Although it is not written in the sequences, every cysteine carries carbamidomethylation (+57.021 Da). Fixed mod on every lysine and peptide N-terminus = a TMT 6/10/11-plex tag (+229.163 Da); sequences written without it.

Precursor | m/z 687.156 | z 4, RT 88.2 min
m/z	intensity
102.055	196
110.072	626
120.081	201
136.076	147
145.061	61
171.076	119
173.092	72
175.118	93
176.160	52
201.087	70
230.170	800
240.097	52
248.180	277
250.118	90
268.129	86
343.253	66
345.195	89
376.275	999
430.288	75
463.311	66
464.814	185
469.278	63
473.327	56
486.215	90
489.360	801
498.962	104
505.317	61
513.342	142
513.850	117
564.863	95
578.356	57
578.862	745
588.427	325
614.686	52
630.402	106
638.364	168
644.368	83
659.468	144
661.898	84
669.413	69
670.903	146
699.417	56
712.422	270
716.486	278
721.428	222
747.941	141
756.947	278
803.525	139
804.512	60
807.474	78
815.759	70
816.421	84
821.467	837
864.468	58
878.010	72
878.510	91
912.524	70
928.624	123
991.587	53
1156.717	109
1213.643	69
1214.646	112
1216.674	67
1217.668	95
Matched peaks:
ion	m/z
y1 +K	376.275
y2 +L	489.360
y3 +V	588.427
y4 +A	659.468
y5 +G	716.486
y6 +S	803.525
b4	928.624
b4(2+)	464.814
b5(2+) +P	513.342
b6 +M	1156.717
b6(2+)	578.862
b8(2+) +PS	670.903
b9(2+) +T	721.428
b10(2+) +A	756.947
b11(2+) +E	821.467
b12(2+) +I	878.010
y11-NH3(2+)	644.368
b8-H2O(2+)	661.898
b9-H2O(2+)	712.422
b10-H2O(2+)	747.941
b13-H2O(2+)	912.524
int. SG	145.061
int. TA	173.092
int. AE	201.087
int. PSTAE	486.215
Imm-E	102.055
intact tag	230.170
b12(2+) 13C	878.510
Possible peptides:
1. KVLEPMPSTAEISTSGAVLK (very high, 99%)
Formula: C114[13C]12H216N25[15N]3O36S
Share of listed intensity explained: 67%
Observed mass: 2744.595 Da
Order taken from the database: K1-E4, P7-S8, S13-T14

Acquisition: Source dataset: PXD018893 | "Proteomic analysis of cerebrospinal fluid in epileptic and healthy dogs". Taxonomy: Canis lupus familiaris. The sample: material: cerebrospinal fluid. Enzymatic digestion was performed using trypsin. MS instrument: Q Exactive Plus.